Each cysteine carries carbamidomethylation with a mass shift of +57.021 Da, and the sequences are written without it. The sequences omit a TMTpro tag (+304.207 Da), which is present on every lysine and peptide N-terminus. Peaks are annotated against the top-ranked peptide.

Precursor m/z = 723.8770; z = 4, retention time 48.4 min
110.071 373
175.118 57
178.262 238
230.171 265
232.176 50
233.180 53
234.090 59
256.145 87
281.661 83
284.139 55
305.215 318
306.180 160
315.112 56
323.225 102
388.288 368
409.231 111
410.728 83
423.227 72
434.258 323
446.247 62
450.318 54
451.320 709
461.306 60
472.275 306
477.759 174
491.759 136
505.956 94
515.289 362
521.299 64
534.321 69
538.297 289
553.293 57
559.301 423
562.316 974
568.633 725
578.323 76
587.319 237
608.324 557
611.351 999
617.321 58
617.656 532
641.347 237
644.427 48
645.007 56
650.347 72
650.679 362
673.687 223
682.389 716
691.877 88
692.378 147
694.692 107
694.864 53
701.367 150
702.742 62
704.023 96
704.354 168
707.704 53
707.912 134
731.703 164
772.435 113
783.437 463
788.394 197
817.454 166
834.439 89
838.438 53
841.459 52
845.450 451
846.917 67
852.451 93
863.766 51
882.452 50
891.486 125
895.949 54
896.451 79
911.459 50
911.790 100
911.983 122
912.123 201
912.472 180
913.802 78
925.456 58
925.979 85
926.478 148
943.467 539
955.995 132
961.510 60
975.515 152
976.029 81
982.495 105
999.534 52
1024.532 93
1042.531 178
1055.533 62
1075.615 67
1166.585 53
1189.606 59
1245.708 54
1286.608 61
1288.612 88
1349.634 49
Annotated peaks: 451.320 y1 +K; 611.351 y2 +C; 306.180 y2^2; 682.389 y3 +A; 783.437 y4 +T; 943.467 y5 +C; 1042.531 y6 +V; 1189.606 y7 +F; 1349.634 y8 +C; 955.995 y10^2 +KE; 1024.532 y11^2 +H; 434.258 b1 +E; 562.316 b2 +Q; 845.450 b4 +PW; 491.759 b5^2 +H; 707.912 b6^2 +K; 472.275 b6^3; 772.435 b7^2 +E; 515.289 b7^3; 852.451 b8^2 +C; 568.633 b8^3; 925.979 b9^2 +F; 617.656 b9^3; 975.515 b10^2 +V; 650.679 b10^3; 1055.533 b11^2 +C; 704.023 b11^3; 925.456 y5-H2O; 534.321 a2; 817.454 a4; 256.145 internal-PW-CO; 284.139 internal-PW; 110.071 imm. H; 305.215 whole tag; 704.354 b11^3 M+1; 926.478 b9^2 M+1
Proposed peptide: EQPWHKECFVCTACK
P(correct): 0.99
Alternatives: none in contention
Modifications: only the fixed ones | Monoisotopic mass: 2891.4702 Da | Precursor error: +3.0 ppm | Precursor neutral mass: 2891.479 Da | Order not fixed by the main ion series: P3-W4

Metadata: The sample under study is from Mus musculus. Sample details: material: heart. Digest: trypsin. Fragmentation: HCD; instrument: Orbitrap Fusion Lumos.